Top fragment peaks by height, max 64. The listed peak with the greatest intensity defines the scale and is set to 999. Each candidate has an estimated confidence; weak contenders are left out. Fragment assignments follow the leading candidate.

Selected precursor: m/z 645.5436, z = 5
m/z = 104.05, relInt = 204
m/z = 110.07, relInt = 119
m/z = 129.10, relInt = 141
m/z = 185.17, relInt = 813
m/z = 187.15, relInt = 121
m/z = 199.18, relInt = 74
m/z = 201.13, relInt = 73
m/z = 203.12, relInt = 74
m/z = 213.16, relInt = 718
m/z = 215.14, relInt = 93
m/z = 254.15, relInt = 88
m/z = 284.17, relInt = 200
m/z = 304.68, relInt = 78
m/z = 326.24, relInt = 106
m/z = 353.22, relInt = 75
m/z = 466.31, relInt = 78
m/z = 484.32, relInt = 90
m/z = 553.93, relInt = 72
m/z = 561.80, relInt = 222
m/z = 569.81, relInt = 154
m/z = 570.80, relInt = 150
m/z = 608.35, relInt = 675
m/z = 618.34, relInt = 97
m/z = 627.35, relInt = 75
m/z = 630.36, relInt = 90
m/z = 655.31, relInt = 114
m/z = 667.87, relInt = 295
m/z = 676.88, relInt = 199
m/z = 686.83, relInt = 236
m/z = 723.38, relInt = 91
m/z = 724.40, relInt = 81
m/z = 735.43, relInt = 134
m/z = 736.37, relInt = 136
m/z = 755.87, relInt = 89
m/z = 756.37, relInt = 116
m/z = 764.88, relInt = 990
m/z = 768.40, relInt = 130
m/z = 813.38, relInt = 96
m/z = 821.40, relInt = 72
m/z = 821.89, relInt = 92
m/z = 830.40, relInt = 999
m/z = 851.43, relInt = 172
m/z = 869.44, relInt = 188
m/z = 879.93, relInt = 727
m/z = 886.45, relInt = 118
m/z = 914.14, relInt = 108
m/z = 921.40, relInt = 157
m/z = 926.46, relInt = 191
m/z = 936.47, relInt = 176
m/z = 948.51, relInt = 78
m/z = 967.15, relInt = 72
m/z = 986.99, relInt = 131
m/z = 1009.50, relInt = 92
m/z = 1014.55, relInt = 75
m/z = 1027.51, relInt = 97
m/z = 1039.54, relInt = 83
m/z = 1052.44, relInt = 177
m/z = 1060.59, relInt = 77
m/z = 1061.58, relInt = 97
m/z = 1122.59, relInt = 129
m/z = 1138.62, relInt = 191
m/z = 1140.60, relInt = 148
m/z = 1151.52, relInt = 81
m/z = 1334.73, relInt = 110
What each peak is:
| m/z | ion |
|---|---|
| 104.05 | M immonium |
| 110.07 | H immonium |
| 185.17 | a2 |
| 213.16 | b2 |
| 326.24 | b3 |
| 466.31 | b5-18 |
| 484.32 | b5 |
| 553.93 | y14^3 |
| 569.81 | b11^2 |
| 655.31 | internal PAKNED |
| 667.87 | b13-18^2 |
| 676.88 | b13^2 |
| 686.83 | y11^2 |
| 724.40 | b14-18^2 |
| 755.87 | y13-18^2 |
| 756.37 | y13-18^2 isotope |
| 764.88 | y13^2 |
| 821.40 | y14-18^2 |
| 821.89 | y14-18^2 isotope |
| 830.40 | y14^2 |
| 879.93 | y15^2 |
| 914.14 | y24^3 |
| 936.47 | y16^2 |
| 986.99 | y17^2 |
| 1039.54 | b20-17^2 |
| 1138.62 | b11 |
| 1334.73 | b13-18 |
First choice: VLISAPAKNEDITIVMGVNEDKYDPAQHR
Chance of being right: 90%
Runners-up: none found
Mods: none; Elemental formula: C140H227N39O46S; Calculated mass: 3222.6343 Da; Mass error: +14.7 ppm; From protein: Glyceraldehyde-3-phosphate dehydrogenase (SAMN02745219_00963, A0A1M6DLS5)

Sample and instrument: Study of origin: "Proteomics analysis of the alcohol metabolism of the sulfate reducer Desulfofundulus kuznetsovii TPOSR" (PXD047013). Sample from Desulfofundulus sp. TPOSR. Sample details: strain: TPOSR (DSM 110707); genome: GCF_011393055.1; material: cells; treatment: lactate (20 mM) as electron donor; time: mid-exponential phase. Digested with trypsin. Instrument: Orbitrap Exploris 480, HCD.